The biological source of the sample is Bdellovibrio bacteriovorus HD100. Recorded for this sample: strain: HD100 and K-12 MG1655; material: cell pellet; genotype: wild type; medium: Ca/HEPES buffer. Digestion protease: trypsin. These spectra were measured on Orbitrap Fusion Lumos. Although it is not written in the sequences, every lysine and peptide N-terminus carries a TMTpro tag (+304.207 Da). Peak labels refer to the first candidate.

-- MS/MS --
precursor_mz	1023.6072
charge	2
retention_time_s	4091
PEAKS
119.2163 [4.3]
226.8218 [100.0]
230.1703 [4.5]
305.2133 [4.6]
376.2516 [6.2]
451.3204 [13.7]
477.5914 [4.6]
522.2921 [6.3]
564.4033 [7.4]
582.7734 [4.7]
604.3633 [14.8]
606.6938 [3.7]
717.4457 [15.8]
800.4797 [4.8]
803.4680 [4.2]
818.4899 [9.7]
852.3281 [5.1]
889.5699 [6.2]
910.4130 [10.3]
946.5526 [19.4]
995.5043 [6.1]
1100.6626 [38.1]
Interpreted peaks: y(8) (1100.66), b(6) (946.55), b(4) (717.45), b(3) (604.36), y(1) (451.32), b(5) (818.49), y(2) (564.40), b(1) (376.25), y(5) (889.57), b(5)-H2O (800.48), tag ion (305.21)
First choice: AVEITQPGGPEVLK
How sure: confident
Modified residues: only the fixed ones
Molecular formula: C80[13C]14H158N18[15N]4O27
Calculated mass: 2045.2018 Da
Error: -0.9 ppm
Intensity explained: 48%
Bonds covered: 8 of 13
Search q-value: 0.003
Species: Bdellovibrio bacteriovorus